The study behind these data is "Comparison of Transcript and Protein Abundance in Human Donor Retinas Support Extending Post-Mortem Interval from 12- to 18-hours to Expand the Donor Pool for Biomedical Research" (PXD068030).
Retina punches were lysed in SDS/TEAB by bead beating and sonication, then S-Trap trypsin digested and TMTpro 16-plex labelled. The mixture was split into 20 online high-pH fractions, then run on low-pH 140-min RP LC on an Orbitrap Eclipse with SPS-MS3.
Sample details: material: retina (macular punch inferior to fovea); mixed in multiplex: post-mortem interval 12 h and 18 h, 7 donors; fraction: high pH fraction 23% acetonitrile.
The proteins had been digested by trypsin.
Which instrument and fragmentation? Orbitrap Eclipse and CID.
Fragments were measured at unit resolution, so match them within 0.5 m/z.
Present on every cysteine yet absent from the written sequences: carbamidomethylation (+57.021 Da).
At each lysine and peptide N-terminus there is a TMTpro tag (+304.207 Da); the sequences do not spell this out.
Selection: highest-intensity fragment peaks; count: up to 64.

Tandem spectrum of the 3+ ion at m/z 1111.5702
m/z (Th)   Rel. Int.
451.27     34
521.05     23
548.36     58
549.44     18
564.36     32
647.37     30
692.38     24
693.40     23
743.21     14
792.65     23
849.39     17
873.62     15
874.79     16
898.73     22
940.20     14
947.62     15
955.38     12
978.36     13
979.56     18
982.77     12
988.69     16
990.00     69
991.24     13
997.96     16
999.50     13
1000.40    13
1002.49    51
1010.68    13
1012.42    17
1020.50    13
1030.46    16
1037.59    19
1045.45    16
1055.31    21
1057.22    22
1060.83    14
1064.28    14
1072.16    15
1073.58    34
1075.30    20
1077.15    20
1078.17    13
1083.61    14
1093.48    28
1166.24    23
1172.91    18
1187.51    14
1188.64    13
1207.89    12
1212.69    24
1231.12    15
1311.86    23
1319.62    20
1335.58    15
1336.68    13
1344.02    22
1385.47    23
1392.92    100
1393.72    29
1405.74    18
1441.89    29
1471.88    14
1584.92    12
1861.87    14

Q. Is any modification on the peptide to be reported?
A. None.

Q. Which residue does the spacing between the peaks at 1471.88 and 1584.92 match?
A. Peak-to-peak difference 113.04; matches leucine or isoleucine (L/I), residue mass 113.08.

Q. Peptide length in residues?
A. Its length is 23 residues.

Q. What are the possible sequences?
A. NLDPEEPIQTSGYICNFEDLEIK (confident, 99%)

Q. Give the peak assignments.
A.
451.27	y(1)
564.36	y(2)
693.40	y(3)
1471.88	y(9)
1584.92	y(10)
1166.24	y(17)(2+)
1344.02	y(20)(2+)
647.37	b(3)
1002.49	b(6)
1212.69	b(8)
1861.87	b(14)
1385.47	b(21)(2+)
874.79	y(11)(2+) or b(13)(2+)
1311.86	b(20)-H2O(2+) or y(8)
1441.89	b(22)(2+) or b(10)

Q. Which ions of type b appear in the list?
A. b3, b6, b8, b14 and b21.

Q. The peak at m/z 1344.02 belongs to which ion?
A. At m/z 1344.02 the ion is y(20)(2+), which denotes the last 20 residues (PEEPIQTSGYICNFEDLEIK), charge 2+.